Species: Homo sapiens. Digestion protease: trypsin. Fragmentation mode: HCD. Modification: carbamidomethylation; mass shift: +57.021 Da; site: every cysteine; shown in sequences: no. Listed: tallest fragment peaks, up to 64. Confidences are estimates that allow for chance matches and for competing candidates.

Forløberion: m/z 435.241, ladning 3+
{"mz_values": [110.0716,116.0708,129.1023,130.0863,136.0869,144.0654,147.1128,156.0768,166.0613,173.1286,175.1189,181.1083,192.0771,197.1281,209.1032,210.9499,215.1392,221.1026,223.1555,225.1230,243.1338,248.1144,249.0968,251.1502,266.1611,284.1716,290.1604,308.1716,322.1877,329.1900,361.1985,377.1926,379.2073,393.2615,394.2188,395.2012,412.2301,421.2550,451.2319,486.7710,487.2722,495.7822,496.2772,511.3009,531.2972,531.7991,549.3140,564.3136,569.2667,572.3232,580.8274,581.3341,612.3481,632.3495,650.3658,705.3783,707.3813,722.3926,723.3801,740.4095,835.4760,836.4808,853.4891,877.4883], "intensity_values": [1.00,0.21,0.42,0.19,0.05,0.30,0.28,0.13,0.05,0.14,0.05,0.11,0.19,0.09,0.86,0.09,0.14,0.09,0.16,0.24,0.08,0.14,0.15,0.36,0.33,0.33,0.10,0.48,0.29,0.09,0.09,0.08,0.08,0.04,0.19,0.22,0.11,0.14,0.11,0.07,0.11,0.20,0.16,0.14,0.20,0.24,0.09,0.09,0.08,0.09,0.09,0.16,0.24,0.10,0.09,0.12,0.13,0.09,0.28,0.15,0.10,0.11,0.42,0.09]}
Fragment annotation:
- 147.11: y(1) +K
- 284.17: y(2) +H
- 412.23: y(3) +Q
- 511.30: y(4) +V
- 612.35: y(5) +T
- 740.41: y(6) +Q
- 853.49: y(7) +L
- 495.78: y(8)++ +H
- 531.30: y(9)++ +A
- 580.83: y(10)++ +V
- 144.07: b(1) +[Acetyl]-T
- 243.13: b(2) +V
- 451.23: b(4) +AH
- 564.31: b(5) +L
- 129.10: y(1)-H2O
- 130.09: y(1)-NH3
- 266.16: y(2)-H2O
- 394.22: y(3)-H2O
- 395.20: y(3)-NH3
- 722.39: y(6)-H2O
- 723.38: y(6)-NH3
- 835.48: y(7)-H2O
- 486.77: y(8)-H2O++
- 572.32: y(10)-NH3++
- 225.12: b(2)-H2O
- 116.07: a(1)
- 215.14: a(2)
- 181.11: internal-AH-CO
- 209.10: internal-AH
- 223.16: internal-HL-CO
- 251.15: internal-HL
- 308.17: internal-VAH
- 322.19: internal-AHL
- 379.21: internal-HLQ
- 421.26: internal-VAHL
- 110.07: imm. H
- 531.80: y(9)++ M+1
Peptide: [Acetyl]-TVAHLQTVQHK - 99%
Mods: acetylation on the N-terminus
Elemental formula: C57H94N18O17
Calculated mass: 1302.7044 Da
Matched intensity: 76%
Measured neutral mass: 1302.701 Da
Order not fixed by the main ion series: none